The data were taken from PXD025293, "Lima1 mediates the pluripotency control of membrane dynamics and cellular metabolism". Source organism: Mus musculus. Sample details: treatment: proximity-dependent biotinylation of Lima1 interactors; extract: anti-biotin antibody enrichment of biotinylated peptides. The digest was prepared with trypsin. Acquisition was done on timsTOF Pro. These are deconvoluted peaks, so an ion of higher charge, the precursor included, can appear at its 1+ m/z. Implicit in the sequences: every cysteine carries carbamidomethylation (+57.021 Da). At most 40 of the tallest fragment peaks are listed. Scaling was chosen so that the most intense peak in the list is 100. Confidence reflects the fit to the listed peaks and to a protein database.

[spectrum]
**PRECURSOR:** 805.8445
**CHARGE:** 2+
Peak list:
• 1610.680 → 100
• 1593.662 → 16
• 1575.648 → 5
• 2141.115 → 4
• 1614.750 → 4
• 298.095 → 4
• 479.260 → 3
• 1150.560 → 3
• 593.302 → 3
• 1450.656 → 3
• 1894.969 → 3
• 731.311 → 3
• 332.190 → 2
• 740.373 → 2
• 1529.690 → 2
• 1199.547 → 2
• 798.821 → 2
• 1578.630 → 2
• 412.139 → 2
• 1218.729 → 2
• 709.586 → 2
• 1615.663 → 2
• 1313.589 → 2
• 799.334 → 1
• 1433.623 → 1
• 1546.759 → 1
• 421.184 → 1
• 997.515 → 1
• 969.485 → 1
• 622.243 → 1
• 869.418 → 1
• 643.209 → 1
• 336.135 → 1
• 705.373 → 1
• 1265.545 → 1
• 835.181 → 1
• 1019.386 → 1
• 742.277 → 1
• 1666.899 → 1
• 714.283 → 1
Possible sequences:
- CHNCAVEFNFGQK, probability 0.90
Elemental formula: C68H99N21O21S2; Monoisotopic mass: 1609.6766 Da; Precursor error: -1.3 ppm; Bond coverage: 9 of 12; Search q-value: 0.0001; From protein: Heterogeneous nuclear ribonucleoprotein U (Hnrnpu, Q8VEK3); Location: 426-438; Organism: Mus musculus; Measured neutral mass: 1609.674 Da; Residues whose order the peaks leave open: C4-A5, G11-K13
Peak annotations:
  298.095 b2
  332.190 y3
  412.139 b3
  479.260 y4
  593.302 y5
  643.209 b5
  714.283 a6
  740.373 y6
  742.277 b6
  869.418 y7
  1199.547 y10
  1313.589 y11
  1433.623 y12-NH3
  1450.656 y12
  1610.680 precursor